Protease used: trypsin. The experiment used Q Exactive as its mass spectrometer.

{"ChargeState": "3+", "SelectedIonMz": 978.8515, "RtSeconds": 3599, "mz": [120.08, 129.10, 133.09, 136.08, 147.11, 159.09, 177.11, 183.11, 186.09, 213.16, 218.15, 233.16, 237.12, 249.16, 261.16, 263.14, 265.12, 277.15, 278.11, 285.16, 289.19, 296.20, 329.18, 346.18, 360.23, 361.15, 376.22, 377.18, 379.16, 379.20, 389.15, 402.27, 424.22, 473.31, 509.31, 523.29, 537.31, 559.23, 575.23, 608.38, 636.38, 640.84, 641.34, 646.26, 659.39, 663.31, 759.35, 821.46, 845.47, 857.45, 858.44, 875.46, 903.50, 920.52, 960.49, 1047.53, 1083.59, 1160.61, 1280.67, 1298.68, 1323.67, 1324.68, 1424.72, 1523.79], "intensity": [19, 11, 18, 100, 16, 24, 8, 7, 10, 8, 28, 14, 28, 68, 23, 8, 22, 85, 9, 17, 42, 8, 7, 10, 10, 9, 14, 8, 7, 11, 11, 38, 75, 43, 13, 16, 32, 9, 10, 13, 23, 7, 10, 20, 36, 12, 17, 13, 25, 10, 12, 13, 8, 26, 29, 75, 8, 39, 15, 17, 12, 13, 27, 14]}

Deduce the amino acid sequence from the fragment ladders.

The precursor ion (m/z 978.8515, charge 3+) has a neutral mass of 2933.533 Da.

y series, C-terminal residue first, counted from water plus a proton (19.018):
y1 147.11: +128.09 = K
y2 218.15: +71.04 = A
y3 289.19: +71.04 = A
y4 402.27: +113.08 = L/I
y5 473.31: +71.04 = A
y6 659.39: +186.08 = W
y7 845.47: +186.08 = W
y8 960.49: +115.02 = D
y9 1047.53: +87.04 = S
y10 1160.61: +113.08 = L/I
y11 1323.67: +163.06 = Y
y12 1424.72: +101.05 = T
y13 1523.79: +99.07 = V
Difference between MH+ and the last y ion: 1410.75 = a gap (residues unknown)

From a start of one proton (1.007), the b ions read from the N-terminal end:
b2 277.15: +276.14 = a gap, perhaps L/I + Y
b3 424.22: +147.07 = F
b4 537.31: +113.09 = L/I
b5 636.38: +99.07 = V
b7 821.46: +185.08 = a gap, perhaps A + N, or G + Q
b8 920.52: +99.06 = V
b9 1083.59: +163.07 = Y
b11 1298.68: +215.09 = a gap, perhaps N + T, or Q + S

Between the cleavages of b 1298.68 and y 1523.79, by the precursor mass: 113.08 = L/I

These steps get as far as <gap 276.14>FLV<gap 185.08>VY<gap 215.09>LVTYLSDWWALAAK, leaving the gaps open. L stands for leucine or isoleucine, which have the same mass.

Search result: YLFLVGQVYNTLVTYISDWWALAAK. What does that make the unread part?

- YL: calculated 276.147, observed 276.14
- GQ: calculated 185.080, observed 185.08
- NT: calculated 215.091, observed 215.09
Calculated mass 2933.537 Da; observed 2933.533 Da.

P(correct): 99%
What each peak is:
147.11: y1
218.15: y2
289.19: y3
402.27: y4
473.31: y5
659.39: y6
845.47: y7
960.49: y8
1047.53: y9
1160.61: y10
1323.67: y11
1424.72: y12
1523.79: y13
277.15: b2
424.22: b3
537.31: b4
636.38: b5
821.46: b7
920.52: b8
1083.59: b9
1298.68: b11
129.10: y1-H2O
903.50: b8-NH3
1280.67: b11-H2O
249.16: a2
509.31: a4
608.38: a5
186.09: int GQ
213.16: int LV
233.16: int LF-CO
237.12: int TY-CO
261.16: int LF
263.14: int VY
265.12: int TY
278.11: int YN
285.16: int VGQ
329.18: int NTL
360.23: int FLV
361.15: int YNT-H2O
377.18: int VYN
379.16: int YNT
389.15: int SDW
559.23: int DWWA
575.23: int SDWW
120.08: immonium F
136.08: immonium Y
159.09: immonium W
1324.68: y11 13C